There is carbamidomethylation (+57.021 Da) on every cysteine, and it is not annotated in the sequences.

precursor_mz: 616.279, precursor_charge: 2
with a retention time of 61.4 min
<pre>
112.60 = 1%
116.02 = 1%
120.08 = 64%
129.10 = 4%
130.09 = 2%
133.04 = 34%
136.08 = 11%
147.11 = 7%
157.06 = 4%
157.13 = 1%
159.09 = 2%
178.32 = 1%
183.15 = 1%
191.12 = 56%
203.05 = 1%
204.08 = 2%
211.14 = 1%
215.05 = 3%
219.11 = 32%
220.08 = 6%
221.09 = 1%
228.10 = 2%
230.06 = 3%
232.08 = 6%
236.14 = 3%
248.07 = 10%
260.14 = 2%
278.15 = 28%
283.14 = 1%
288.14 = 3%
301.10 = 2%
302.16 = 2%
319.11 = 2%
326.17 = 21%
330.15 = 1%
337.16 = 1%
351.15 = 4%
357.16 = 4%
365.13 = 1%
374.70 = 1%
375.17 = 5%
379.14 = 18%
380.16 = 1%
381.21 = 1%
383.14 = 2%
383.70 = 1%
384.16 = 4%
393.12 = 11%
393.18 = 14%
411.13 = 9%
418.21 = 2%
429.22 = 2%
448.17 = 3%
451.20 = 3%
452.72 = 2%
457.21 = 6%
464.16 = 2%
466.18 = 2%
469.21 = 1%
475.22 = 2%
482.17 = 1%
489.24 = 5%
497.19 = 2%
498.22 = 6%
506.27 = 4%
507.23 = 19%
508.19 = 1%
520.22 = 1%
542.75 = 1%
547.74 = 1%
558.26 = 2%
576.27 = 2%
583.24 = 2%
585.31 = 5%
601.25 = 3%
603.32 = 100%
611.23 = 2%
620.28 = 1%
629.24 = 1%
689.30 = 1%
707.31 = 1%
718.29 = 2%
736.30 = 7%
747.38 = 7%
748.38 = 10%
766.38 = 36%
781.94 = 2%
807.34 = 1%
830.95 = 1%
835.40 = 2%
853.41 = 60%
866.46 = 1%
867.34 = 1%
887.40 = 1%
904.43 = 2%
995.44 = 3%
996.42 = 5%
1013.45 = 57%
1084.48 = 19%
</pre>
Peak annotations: immonium F at 120.08, y1-H2O at 129.10, y1-NH3 at 130.09, immonium C(cam) at 133.04, immonium Y at 136.08, y1 at 147.11, int. PL-CO at 183.15, a2 at 191.12, int. AC-CO at 204.08, int. PL at 211.14, b2 at 219.11, int. CS-CO at 220.08, int. CS-H2O at 230.06, int. AC at 232.08, int. CS at 248.07, y2-H2O at 260.14, y2 at 278.15, int. ACS-H2O at 301.10, y5²⁺ at 302.16, int. ACS at 319.11, int. PLD at 326.17, a3 at 351.15, y3-H2O at 375.17, b3 at 379.14, y6²⁺ at 383.70, int. CSY-H2O at 393.12, y3 at 393.18, int. CSY at 411.13, y7-H2O²⁺ at 418.21, b4-H2O at 448.17, int. PLDM at 457.21, b4 at 466.18, int. ACSY at 482.17, y4-NH3 at 489.24, y8-H2O²⁺ at 498.22, y4 at 506.27, y8²⁺ at 507.23, int. CSYP at 508.19, y9²⁺ at 542.75, y5-H2O at 585.31, a5 at 601.25, y5 at 603.32, b5-H2O at 611.23, b5 at 629.24, y6 at 766.38, y7-H2O at 835.40, y7 at 853.41, y8-H2O at 995.44, y8-NH3 at 996.42, y8 at 1013.45, y9 at 1084.48
ID: FACSYPLDMK
Confidence: 0.99
Monoisotopic mass: 1230.5413 Da
Explained intensity: 87%
Backbone bonds with an ion: 9 of 9
Species: Homo sapiens
Observed mass: 1230.543 Da
Termini: one end was not made by the enzyme

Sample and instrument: Sampled organism(s): Homo sapiens. Recorded for this sample: method: Orbitrap Fusion Lumos, trypsin digest, EThcD. The sample was digested using trypsin. How were the ions fragmented? By HCD.